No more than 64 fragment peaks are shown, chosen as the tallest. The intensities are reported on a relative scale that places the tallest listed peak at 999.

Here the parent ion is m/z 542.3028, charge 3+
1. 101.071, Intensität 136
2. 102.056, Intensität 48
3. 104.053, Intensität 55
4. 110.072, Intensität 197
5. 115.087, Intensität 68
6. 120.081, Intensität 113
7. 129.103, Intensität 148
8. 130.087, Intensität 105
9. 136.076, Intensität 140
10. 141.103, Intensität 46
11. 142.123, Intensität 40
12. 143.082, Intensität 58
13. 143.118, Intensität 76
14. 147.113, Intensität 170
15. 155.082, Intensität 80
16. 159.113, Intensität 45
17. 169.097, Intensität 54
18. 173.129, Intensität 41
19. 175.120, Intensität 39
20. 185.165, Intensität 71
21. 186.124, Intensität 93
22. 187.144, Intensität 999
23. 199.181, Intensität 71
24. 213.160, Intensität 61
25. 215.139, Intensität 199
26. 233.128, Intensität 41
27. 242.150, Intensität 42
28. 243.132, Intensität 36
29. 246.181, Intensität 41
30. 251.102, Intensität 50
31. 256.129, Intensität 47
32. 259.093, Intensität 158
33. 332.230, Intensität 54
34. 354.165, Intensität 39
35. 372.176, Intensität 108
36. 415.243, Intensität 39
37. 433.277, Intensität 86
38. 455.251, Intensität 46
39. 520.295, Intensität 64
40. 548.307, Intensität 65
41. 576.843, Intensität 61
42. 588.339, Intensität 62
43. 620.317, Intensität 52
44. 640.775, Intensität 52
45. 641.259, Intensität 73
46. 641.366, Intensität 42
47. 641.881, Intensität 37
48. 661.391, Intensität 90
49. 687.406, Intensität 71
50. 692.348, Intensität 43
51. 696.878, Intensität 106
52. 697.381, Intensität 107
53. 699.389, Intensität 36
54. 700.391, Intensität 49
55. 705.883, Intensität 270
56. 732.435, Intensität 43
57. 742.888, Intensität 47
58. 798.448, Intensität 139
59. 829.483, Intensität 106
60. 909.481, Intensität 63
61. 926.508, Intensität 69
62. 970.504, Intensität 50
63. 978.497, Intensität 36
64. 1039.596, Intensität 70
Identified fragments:
147.113,y_1
332.230,y_2
433.277,y_3
548.307,y_4
661.391,y_5
798.448,y_6
926.508,y_7
1039.596,y_8
520.295,y_8(2+)
576.843,y_9(2+)
641.366,y_10(2+)
705.883,y_11(2+)
215.139,b_2
699.389,b_6
129.103,y_1-H2O
130.087,y_1-NH3
909.481,y_7-NH3
696.878,y_11-H2O(2+)
697.381,y_11-NH3(2+)
187.144,a_2
242.150,IQ internal
243.132,IE internal
259.093,EE internal
354.165,IEE-H2O internal
372.176,IEE internal
101.071,imm(Q)
102.056,imm(E)
110.072,imm(H)
Likeliest peptide: TIEEIIQHIDTK(+57.02)K, probability 90%
Elemental formula: C71H121N19O24
Error: +2.1 ppm
Intensity explained: 63%
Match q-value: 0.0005
Source protein: Flap endonuclease 1 (FEN1, Q5ZLN4)
Position in protein: 255-267
Protein's organism: Gallus gallus
Residues whose order the peaks leave open: T1-I2

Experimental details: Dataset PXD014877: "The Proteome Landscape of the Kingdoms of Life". Experimental condition: organism: Gallus gallus; fraction: high-pH fraction 7. Cleavage enzyme: trypsin. These are HCD spectra acquired on Q Exactive.